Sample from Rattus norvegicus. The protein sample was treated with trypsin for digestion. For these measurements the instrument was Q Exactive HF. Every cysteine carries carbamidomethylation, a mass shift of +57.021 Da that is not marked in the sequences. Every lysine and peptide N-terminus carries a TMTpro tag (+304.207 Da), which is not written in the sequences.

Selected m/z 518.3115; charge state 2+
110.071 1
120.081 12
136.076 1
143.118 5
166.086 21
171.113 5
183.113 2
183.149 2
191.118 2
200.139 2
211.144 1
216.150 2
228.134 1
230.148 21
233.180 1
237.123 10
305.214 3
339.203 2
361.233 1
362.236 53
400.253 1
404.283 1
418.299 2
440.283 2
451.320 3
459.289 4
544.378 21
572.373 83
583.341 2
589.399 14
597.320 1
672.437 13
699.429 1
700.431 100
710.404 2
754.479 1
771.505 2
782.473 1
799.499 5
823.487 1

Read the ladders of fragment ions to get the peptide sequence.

The precursor has m/z 518.3115 and charge 2+, which gives a neutral mass of 1034.608 Da.

b series read N-terminus first; origin at a proton (1.007):
b1 362.236: +361.229 = G with the terminal +304.21
b2 459.289: +97.053 = P
b3 572.373: +113.084 = L/I
b4 700.431: +128.058 = Q
b5 799.499: +99.068 = V
The whole peptide (MH+ - H2O) lies 218.11 above the last b ion, matching a gap consistent with A + F

What the steps support is GPLQV[218.11]; they leave the rest open. Each L may be isoleucine.

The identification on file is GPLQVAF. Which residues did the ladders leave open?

The gap of 218.11 is AF, calculated 218.106.
The peptide's calculated mass is 1034.609 Da.

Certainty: 0.99
Ions assigned:
m/z 120.081: F immonium
m/z 143.118: VA-CO internal
m/z 166.086: y1
m/z 171.113: VA internal
m/z 183.149: PL-CO internal
m/z 200.139: QV-CO internal
m/z 211.144: PL internal
m/z 228.134: QV internal
m/z 237.123: y2
m/z 305.214: whole tag
m/z 339.203: PLQ internal
m/z 362.236: b1
m/z 459.289: b2
m/z 544.378: a3
m/z 572.373: b3
m/z 672.437: a4
m/z 700.431: b4
m/z 771.505: a5
m/z 782.473: b5-NH3
m/z 799.499: b5